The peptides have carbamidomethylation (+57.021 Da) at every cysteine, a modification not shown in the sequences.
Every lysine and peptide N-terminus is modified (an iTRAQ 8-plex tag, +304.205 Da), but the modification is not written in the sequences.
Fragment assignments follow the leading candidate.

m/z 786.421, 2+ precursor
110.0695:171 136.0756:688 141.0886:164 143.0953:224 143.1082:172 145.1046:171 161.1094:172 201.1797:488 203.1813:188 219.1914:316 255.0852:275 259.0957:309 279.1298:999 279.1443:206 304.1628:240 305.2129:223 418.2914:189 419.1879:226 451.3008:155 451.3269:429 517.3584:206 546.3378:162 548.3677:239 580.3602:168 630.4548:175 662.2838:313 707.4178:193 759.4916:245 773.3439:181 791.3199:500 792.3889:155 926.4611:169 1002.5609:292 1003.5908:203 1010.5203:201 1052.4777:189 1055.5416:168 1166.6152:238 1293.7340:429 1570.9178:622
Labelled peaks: y2 +PY 279.1298 | b1 +I 418.2914 | b2 +V 517.3584 | b4 +LE 759.4916 | b7 +ADG 1002.5609 | Y immonium 136.0756
Suggested sequence: IVLEADGYQPY
Conf.: 99%
PTMs: only the fixed ones
Formula: C66[13C]7H110N15[15N]O22
Theoretical neutral mass: 1570.8186 Da
Share of listed intensity explained: 24%
Bonds covered: 5 of 10
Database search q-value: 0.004
Measured neutral mass: 1570.827 Da
Residues the ladder does not order: L3-E4, A5-G7, Y8-Q9, P10-Y11

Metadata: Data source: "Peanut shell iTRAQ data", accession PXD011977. Sample origin: Arachis hypogaea. The sample: run type: fraction series; material: shell; extract: high-pH reversed-phase peptide fraction; itraq channels: mixed treatment conditions. Proteolytic enzyme: trypsin. Acquisition instrument: TripleTOF 5600.